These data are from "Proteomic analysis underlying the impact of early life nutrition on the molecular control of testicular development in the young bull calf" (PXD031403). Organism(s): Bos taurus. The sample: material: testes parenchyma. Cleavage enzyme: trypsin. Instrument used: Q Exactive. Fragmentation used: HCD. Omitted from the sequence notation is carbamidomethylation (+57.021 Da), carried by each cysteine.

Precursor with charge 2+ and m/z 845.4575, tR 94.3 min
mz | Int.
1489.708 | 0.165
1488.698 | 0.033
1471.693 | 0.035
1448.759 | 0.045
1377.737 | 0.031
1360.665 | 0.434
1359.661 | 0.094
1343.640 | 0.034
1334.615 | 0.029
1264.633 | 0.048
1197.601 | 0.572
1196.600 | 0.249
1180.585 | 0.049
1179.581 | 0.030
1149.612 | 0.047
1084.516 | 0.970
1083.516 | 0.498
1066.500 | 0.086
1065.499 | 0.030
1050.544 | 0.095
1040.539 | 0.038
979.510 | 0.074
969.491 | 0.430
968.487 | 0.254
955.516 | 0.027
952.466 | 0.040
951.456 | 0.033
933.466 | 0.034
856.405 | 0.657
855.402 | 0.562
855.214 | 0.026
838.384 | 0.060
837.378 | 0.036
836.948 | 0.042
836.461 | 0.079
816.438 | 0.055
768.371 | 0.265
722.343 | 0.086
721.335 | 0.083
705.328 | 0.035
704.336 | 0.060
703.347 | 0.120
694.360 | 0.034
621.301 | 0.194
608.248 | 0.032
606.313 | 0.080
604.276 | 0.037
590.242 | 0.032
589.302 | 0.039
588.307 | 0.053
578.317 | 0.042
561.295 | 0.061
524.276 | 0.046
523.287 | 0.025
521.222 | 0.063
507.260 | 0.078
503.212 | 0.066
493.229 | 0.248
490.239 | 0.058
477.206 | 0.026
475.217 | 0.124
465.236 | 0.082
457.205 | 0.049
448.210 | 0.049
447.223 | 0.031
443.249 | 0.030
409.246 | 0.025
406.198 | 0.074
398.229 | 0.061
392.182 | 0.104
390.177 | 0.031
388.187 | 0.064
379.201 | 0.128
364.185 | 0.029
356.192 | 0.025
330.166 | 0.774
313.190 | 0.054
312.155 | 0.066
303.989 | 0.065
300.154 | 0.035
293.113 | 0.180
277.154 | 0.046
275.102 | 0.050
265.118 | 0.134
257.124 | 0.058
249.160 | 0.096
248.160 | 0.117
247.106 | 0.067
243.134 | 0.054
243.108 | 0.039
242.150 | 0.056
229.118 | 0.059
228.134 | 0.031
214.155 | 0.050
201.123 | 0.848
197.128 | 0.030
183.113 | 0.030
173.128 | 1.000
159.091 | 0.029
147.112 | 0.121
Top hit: QLALDVAYLGEQIEK
Reliability: fairly high
Mods: none
Elemental formula: C76H124N18O25
Theoretical neutral mass: 1688.8985 Da
Precursor error: +1.2 ppm
Share of listed intensity explained: 7%
Cleavages seen: 8 of 14
Measured neutral mass: 1688.900 Da
Order not shown by the fragments: Q1-L2, L9-E14
Labelled peaks:
147.11: y1
214.16: a2
242.15: b2
313.19: b3
409.25: b4-NH3
523.29: b5-H2O
524.28: b5-NH3
816.44: y7
836.46: precursor-H2O(2+)
836.95: precursor-NH3(2+)
979.51: y8
1050.54: y9
1149.61: y10
1264.63: y11
1377.74: y12
1448.76: y13
Likely interfering peptide: SLEYLDLSFNQMTK, 2+, precursor 844.91. Ions: b2 201.12, y2 248.16, b3 330.17, y3 379.20, b4 493.23, y4 507.26, b5 606.31, y5 621.30, b6 721.34, y6 768.37, y7 855.40, y8 968.49, y9 1083.52, y10 1196.60, y11 1359.66, y12 1488.70